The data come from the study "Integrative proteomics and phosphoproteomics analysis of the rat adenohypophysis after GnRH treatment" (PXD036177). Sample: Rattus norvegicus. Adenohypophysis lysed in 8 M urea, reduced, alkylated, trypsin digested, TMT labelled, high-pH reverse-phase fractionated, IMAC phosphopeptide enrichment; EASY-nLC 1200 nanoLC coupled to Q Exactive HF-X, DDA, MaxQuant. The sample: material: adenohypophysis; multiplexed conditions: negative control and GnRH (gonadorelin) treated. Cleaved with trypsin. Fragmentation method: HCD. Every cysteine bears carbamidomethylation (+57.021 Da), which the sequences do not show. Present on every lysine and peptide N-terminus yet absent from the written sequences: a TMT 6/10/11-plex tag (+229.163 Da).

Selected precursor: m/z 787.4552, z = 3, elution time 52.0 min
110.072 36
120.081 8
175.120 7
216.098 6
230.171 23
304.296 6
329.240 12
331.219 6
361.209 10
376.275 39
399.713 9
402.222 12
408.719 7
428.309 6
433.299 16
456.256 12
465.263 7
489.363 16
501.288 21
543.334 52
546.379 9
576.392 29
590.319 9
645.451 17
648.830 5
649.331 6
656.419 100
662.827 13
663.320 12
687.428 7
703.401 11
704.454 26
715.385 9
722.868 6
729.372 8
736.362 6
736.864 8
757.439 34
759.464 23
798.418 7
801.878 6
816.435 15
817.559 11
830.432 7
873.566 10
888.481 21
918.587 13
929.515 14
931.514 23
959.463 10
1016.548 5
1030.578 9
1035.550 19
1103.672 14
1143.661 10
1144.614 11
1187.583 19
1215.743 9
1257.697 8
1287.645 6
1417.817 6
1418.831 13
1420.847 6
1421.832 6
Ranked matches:
  TPASETLSQLGQTLQSLK - 99%
Modified residues: only the fixed ones | Elemental formula: C97[13C]8H180N24[15N]2O34 | Calculated mass: 2359.3364 Da | Precursor mass error: +3.1 ppm | Bonds covered: 13 of 17 | Protein's organism: Rattus norvegicus | Measured neutral mass: 2359.344 Da | Stretches of unproven order: P2-A3, S4-E5, G11-Q12, T13-L14
Identified fragments: 230.171: whole tag, 331.219: b1, 376.275: y1, 489.363: y2, 543.334: y8-H2O^2, 576.392: y3, 687.428: y4-NH3, 704.454: y4, 715.385: b5, 798.418: b6-H2O, 816.435: b6, 918.587: y6, 929.515: b7, 931.514: y15^2, 1016.548: b8, 1103.672: y8, 1144.614: b9, 1257.697: b10
Likely also present: GDVPMTEIDHFMPLLMQR (3+, m/z 787.07): 175.120: y1, 402.222: b2, 501.288: b3, 757.439: y6, 830.432: b6, 888.481: y7, 1035.550: y8, 1187.583: b9, 1287.645: y10